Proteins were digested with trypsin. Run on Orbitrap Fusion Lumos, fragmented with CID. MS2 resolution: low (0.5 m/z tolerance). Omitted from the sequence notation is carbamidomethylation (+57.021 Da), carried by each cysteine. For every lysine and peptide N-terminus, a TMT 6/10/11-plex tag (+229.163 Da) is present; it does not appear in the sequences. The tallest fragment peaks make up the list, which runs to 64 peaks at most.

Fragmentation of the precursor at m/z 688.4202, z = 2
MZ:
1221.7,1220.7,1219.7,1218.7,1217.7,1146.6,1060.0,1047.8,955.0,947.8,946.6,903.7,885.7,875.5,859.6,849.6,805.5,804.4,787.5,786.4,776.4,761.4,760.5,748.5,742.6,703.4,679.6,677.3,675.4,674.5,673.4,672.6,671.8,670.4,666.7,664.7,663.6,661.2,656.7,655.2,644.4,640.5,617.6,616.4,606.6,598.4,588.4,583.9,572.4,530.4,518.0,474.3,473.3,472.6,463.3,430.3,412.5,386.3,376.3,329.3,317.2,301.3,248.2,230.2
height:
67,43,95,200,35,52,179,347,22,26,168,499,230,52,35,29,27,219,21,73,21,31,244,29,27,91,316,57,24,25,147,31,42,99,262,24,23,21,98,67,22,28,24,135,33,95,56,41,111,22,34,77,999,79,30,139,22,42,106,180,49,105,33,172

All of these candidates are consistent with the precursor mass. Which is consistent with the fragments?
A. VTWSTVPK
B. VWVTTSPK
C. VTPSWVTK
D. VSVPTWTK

Option A, VTWSTVPK. The b and y ion matches total 13 for A, 6 for B, 7 for C and 4 for D.

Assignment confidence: very strong
Fragment annotation:
a1: 301.3
b1: 329.3
y1: 376.3
b2: 430.3
y2: 473.3
y2 isotope: 474.3
y3: 572.4
a3: 588.4
b3-H2O: 598.4
b3: 616.4
y4: 673.4
y4 isotope: 674.5
precursor-H2O 2+: 679.6
b4: 703.4
y5: 760.5
y5 isotope: 761.4
b5-H2O: 786.4
b5-H2O isotope: 787.5
b5: 804.4
b5 isotope: 805.5
b6: 903.7
y6: 946.6
y7: 1047.8